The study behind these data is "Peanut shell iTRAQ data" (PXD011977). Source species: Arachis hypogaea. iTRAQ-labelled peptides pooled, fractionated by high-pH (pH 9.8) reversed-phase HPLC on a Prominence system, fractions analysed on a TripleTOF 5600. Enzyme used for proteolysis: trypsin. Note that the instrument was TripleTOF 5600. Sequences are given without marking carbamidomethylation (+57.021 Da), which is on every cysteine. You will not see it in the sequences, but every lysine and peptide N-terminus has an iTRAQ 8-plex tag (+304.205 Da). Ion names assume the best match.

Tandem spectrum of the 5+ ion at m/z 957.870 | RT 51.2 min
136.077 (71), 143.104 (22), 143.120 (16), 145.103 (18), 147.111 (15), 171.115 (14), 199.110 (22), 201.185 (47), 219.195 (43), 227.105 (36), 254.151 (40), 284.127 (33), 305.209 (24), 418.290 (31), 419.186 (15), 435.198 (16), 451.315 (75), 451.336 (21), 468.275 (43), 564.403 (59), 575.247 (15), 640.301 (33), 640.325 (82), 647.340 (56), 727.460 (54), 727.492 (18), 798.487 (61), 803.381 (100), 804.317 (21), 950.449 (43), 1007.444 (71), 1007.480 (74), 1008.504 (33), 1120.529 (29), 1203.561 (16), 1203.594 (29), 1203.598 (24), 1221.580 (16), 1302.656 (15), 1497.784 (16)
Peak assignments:
451.315,y1 +K
564.403,y2 +L
727.460,y3 +Y
468.275,b1 +Y
640.325,b3 +GD
803.381,b4 +Y
950.449,b5 +F
1007.480,b6 +G
1203.598,b8-H2O
1302.656,b9-H2O
1120.529,b18-H2O++
435.198,internal PEAH
575.247,internal PEGYQ
136.077,imm. Y
305.209,cleaved tag
Proposed sequence: YGDYFGITVAGYPEAHPDVIGSDGLATPEGYQNDLAYLK (confidence 60%)
Precursor neutral mass: 4784.314 Da